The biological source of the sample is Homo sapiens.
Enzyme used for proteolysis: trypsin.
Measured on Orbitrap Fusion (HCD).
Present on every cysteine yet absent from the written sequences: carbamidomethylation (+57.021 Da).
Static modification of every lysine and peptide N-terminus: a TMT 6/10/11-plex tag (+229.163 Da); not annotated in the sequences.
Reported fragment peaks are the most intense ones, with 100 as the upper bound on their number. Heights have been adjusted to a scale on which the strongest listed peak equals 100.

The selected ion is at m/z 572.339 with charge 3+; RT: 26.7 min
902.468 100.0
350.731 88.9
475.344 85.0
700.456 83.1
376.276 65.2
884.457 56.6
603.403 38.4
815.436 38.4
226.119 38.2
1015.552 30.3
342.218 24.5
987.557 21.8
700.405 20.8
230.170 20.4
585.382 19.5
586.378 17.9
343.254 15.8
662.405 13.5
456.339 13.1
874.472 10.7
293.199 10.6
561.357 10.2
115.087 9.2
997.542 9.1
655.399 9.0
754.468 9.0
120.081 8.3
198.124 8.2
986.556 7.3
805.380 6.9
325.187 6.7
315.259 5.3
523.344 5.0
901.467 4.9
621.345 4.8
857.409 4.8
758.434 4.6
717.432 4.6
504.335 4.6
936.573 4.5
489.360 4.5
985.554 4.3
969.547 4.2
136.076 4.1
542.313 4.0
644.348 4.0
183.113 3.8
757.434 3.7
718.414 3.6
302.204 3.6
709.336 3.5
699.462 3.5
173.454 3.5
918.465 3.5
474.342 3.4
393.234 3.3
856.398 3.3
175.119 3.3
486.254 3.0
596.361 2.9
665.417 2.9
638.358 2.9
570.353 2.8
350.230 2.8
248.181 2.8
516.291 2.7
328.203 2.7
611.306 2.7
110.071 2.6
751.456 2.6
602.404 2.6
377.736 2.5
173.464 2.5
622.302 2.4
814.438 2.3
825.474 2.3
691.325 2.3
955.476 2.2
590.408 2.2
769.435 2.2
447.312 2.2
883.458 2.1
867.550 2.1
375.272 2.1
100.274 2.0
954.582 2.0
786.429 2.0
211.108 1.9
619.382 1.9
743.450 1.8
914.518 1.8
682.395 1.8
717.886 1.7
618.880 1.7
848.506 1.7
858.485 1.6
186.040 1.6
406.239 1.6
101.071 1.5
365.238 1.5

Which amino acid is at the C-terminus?
K, lysine.

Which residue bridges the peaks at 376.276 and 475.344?
Gap of 99.068 observed, consistent with residue mass 99.068 for valine (V).

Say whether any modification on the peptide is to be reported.
Yes. To be listed: deamidation on N5.

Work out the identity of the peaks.
376.276: y1 | 475.344: y2 | 603.403: y3 | 302.204: y3(2+) | 700.456: y4 | 350.731: y4(2+) | 343.254: b1 | 456.339: b2 | 585.382: b3 | 700.405: b4 | 815.436: b5 | 902.468: b6 | 1015.552: b7 | 586.378: y3-NH3 | 342.218: y4-NH3(2+) | 682.395: b4-H2O | 884.457: b6-H2O | 997.542: b7-H2O | 315.259: a1 | 874.472: a6 | 987.557: a7 | 198.124: int. PQ-CO | 226.119: int. PQ | 325.187: int. PQV | 101.071: immonium Q | 230.170: cleaved tag

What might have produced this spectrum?
ILEDN[Deamidated]SIPQVK (confident)

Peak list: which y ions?
y1, y2, y3 and y4.

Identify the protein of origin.
Pyruvate dehydrogenase E1 component subunit beta, mitochondrial (PDHB, P11177), residues 337 to 347.

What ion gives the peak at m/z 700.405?
Assignment for m/z 700.405: b4, i.e. the first 4 residues (ILED), charge 1+.